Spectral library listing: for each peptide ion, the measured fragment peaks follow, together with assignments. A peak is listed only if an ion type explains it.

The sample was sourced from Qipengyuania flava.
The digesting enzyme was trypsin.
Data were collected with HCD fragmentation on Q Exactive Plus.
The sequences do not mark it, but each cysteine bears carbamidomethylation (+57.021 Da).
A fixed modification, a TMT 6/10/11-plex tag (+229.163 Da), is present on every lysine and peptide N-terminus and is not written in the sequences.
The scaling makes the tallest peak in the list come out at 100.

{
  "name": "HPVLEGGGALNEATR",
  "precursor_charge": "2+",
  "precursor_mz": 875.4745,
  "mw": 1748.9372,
  "peaks": [[1383.718, 100.0, "y14+"], [1366.717, 2.2, "y14-NH3+"], [1286.660, 2.4, "y13+"], [1187.591, 10.7, "y12+"], [1074.513, 9.6, "y11+"], [945.469, 23.2, "y10+"], [692.358, 2.0, "y14++"], [676.427, 2.0, "b4+"], [563.351, 6.6, "b3+"], [524.292, 2.7, "b9++"], [488.773, 4.5, "b8++"], [464.275, 3.1, "b2+"], [367.228, 90.1, "b1+"], [347.201, 3.2, "y3+"], [339.234, 31.8, "a1+"], [276.167, 1.8, "y2+"], [259.140, 1.9, "y2-NH3+"], [230.169, 66.6, "tag ion"], [175.118, 3.2, "y1+"]]
}
How sure: 99%

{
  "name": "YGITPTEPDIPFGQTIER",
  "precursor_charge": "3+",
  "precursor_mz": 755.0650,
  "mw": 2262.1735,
  "peaks": [[1272.657, 15.8, "y11+"], [1203.606, 20.5, "b9+"], [1060.571, 8.6, "y9+"], [991.529, 29.9, "b7+"], [963.530, 9.2, "a7+"], [947.492, 100.0, "y8+"], [862.488, 10.0, "b6+"], [850.437, 18.4, "y7+"], [844.478, 10.2, "b6-H2O+"], [703.372, 26.4, "y6+"], [664.385, 62.2, "b4+"], [646.375, 7.7, "b4-H2O+"], [563.339, 33.0, "b3+"], [535.344, 10.9, "a3+"], [518.293, 6.6, "y4+"], [474.248, 17.0, "y8++"], [450.254, 12.5, "b2+"], [393.232, 6.0, "b1+"], [326.170, 8.2, "int(PDI)"], [245.129, 6.1, "int(PF)"], [230.170, 43.1, "tag ion"], [217.133, 15.5, "int(PF-CO)"], [213.086, 59.2, "int(PD)"], [199.107, 9.1, "int(TP)"], [185.091, 9.5, "int(PD-CO)"], [181.097, 29.2, "int(TP-H2O)"], [175.119, 26.1, "y1+"], [171.112, 11.0, "int(GI)"], [120.081, 12.7, "imm. F"], [102.055, 13.0, "imm. E"]]
}
How sure: 99%

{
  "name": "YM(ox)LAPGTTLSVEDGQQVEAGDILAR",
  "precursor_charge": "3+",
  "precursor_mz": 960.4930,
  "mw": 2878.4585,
  "peaks": [[1500.723, 12.2, "y14+"], [1482.702, 3.3, "y14-H2O+"], [1379.741, 3.6, "b11+"], [1371.687, 12.1, "y13+"], [1280.674, 6.4, "b10+"], [1262.663, 8.1, "b10-H2O+"], [1256.659, 14.8, "y12+"], [1193.642, 8.0, "b9+"], [1080.557, 10.3, "b8+"], [1071.575, 15.8, "y10+"], [1062.550, 8.9, "b8-H2O+"], [1054.553, 6.3, "y10-NH3+"], [979.508, 10.7, "b7+"], [943.518, 26.8, "y9+"], [878.466, 5.1, "b6+"], [844.450, 36.8, "y8+"], [826.443, 4.3, "y8-H2O+"], [724.388, 100.0, "b4+"], [715.408, 29.0, "y7+"], [696.395, 4.4, "a4+"], [660.391, 18.9, "b4-CH4SO+"], [653.352, 16.3, "b3+"], [644.372, 18.5, "y6+"], [625.357, 3.5, "a3+"], [589.357, 4.8, "b3-CH4SO+"], [587.352, 4.0, "y5+"], [540.271, 8.3, "b2+"], [472.323, 27.5, "y4+"], [359.239, 15.3, "y3+"], [357.175, 6.4, "int(QVE)"], [339.165, 13.3, "int(QVE-H2O)"], [301.114, 5.1, "int(DGQ)"], [256.129, 5.3, "int(PGT)"], [246.155, 13.6, "y2+"], [238.118, 5.7, "int(PGT-H2O)"], [230.170, 4.9, "tag ion"], [229.118, 3.2, "int(VE)"], [228.134, 3.3, "int(QV)"], [201.123, 3.3, "int(LS)"], [187.107, 5.2, "int(SV)"], [186.087, 4.8, "int(GQ)"], [175.119, 18.2, "y1+"], [159.112, 4.6, "int(SV-CO)"], [155.081, 3.4, "int(PG)"]]
}
How sure: 99%

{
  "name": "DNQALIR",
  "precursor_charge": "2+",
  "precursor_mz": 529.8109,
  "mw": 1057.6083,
  "peaks": [[771.418, 36.7, "b5+"], [714.424, 27.9, "y6+"], [658.336, 45.9, "b4+"], [630.337, 8.4, "a4+"], [587.297, 8.9, "b3+"], [345.197, 9.0, "b1+"], [288.202, 7.2, "y2+"], [230.170, 45.9, "tag ion"], [175.118, 100.0, "y1+"], [158.092, 8.4, "y1-NH3+"]]
}
How sure: 99%

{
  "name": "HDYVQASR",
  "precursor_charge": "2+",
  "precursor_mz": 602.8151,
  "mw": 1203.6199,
  "peaks": [[872.437, 13.7, "b5+"], [838.407, 27.2, "y7+"], [744.385, 23.9, "b4+"], [723.377, 64.5, "y6+"], [645.318, 15.1, "b3+"], [593.814, 21.3, "precursor-H2O++"], [482.256, 77.5, "b2+"], [367.230, 19.4, "b1+"], [245.121, 12.0, "y2-NH3+"], [230.169, 100.0, "tag ion"], [175.118, 86.5, "y1+"]]
}
How sure: 99%